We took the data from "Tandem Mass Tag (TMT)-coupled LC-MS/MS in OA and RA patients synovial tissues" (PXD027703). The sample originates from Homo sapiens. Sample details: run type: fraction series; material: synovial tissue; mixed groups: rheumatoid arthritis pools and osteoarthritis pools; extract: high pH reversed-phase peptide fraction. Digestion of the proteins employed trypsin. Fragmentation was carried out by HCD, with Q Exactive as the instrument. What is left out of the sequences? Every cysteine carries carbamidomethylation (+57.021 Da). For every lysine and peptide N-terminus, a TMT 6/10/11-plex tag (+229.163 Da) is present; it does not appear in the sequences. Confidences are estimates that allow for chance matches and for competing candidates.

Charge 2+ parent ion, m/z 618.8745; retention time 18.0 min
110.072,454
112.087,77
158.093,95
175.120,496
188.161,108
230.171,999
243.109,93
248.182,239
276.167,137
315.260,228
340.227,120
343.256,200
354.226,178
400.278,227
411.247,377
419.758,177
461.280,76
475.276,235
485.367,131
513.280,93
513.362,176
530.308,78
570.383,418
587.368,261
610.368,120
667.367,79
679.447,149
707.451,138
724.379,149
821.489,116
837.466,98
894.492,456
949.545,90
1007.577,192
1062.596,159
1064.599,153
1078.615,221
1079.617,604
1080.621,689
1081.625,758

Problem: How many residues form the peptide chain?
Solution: 9 residues long.

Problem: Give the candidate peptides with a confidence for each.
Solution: LGLGHNQIR
Estimated probability: 99%

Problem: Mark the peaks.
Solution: 230.171 tag ion, 175.120 y1, 894.492 y8, 110.072 imm H, 570.383 b4, 411.247 b6++, 475.276 b7++, 315.260 a1, 400.278 b2, 343.256 b1, 354.226 b5++, 513.362 b3, 679.447 a5, 707.451 b5, 485.367 a3, 610.368 p-NH3++, 821.489 b6, 837.466 y7, 158.093 y1-NH3, 513.280 y4-NH3, 243.109 int NQ, 949.545 b7, 667.367 y5, 530.308 y4, 112.087 imm R-NH3